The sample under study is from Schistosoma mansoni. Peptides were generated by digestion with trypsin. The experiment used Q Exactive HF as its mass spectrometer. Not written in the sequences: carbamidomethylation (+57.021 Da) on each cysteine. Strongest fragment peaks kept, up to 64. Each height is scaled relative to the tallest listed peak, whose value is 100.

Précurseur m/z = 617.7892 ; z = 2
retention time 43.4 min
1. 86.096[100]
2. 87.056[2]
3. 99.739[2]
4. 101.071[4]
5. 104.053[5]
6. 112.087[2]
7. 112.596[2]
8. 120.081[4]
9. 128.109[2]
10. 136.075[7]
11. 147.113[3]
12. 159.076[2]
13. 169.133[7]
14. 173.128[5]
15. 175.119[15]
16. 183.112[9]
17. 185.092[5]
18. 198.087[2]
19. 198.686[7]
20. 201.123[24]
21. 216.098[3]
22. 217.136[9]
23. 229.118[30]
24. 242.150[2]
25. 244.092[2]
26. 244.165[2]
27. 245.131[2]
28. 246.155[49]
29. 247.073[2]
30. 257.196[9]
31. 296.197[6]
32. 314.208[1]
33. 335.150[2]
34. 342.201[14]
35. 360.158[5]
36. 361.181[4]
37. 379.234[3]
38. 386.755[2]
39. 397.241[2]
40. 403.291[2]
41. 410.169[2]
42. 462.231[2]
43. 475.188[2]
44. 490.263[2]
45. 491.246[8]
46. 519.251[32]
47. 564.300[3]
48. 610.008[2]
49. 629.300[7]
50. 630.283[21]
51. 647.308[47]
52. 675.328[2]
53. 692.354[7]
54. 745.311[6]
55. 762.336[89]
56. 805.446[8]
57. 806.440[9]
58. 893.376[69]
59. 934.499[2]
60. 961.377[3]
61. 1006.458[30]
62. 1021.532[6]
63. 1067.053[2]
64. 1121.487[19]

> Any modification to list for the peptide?
No reportable modification.

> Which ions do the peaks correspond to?
175.119 [y1]; 246.155 [y2]; 361.181 [y3]; 462.231 [y4]; 519.251 [y5]; 647.308 [y6]; 762.336 [y7]; 893.376 [y8]; 1006.458 [y9]; 1121.487 [y10]; 229.118 [b2]; 342.201 [b3]; 629.300 [y6-H2O]; 630.283 [y6-NH3]; 745.311 [y7-NH3]; 201.123 [a2]; 314.208 [a3]; 159.076 [int. GT]; 216.098 [int. DQ-CO]; 217.136 [int. LM-CO]; 244.092 [int. DQ]; 245.131 [int. LM]; 247.073 [int. MD]; 360.158 [int. DLM]; 475.188 [int. DLMD]; 86.096 [immonium L/I]; 101.071 [immonium Q]; 104.053 [immonium M]; 112.087 [immonium R-NH3]

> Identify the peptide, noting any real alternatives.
{"LDLMDQGTDAR": "99%"}

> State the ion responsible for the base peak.
Peak m/z 86.096 -> immonium L/I: the immonium ion of leucine or isoleucine.

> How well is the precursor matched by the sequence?
Theoretical m/z 617.7903; mass error -1.7 ppm.